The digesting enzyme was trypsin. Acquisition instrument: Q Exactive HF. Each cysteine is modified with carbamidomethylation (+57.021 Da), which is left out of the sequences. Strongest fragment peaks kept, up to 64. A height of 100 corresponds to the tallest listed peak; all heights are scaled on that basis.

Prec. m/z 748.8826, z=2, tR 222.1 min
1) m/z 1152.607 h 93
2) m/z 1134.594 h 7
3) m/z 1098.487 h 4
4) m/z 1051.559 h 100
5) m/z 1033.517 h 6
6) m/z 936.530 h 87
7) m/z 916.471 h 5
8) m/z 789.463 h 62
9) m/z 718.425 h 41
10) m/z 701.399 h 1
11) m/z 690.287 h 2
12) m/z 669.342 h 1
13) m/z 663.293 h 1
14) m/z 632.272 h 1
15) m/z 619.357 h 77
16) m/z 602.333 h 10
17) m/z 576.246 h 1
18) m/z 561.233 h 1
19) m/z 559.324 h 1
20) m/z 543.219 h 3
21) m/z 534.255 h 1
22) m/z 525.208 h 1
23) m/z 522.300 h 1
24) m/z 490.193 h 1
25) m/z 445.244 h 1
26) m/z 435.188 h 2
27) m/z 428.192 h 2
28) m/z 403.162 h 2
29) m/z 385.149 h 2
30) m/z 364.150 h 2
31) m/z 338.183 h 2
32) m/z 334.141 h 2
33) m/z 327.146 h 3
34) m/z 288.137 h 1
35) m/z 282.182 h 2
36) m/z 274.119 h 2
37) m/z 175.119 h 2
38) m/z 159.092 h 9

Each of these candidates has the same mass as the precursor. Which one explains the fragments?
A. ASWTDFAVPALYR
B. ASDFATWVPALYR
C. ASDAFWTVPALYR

A, i.e. ASWTDFAVPALYR. b and y ions matched in the spectrum: 10 for A, 5 for B and 6 for C.

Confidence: secure, 99%
Fragment assignments:
ion	m/z
imm W	159.092
y(1)	175.119
int SW	274.119
int PAL	282.182
int WT	288.137
b(3)-H2O	327.146
int DFA	334.141
y(2)	338.183
int TDF	364.150
int WTD-H2O	385.149
int WTD	403.162
b(4)-H2O	428.192
int TDFA	435.188
int PALY	445.244
int SWTD	490.193
y(4)	522.300
b(5)-H2O	543.219
b(5)	561.233
y(5)-NH3	602.333
y(5)	619.357
b(6)-H2O	690.287
y(6)-NH3	701.399
y(6)	718.425
y(7)	789.463
y(8)	936.530
y(9)	1051.559
y(10)-H2O	1134.594
y(10)	1152.607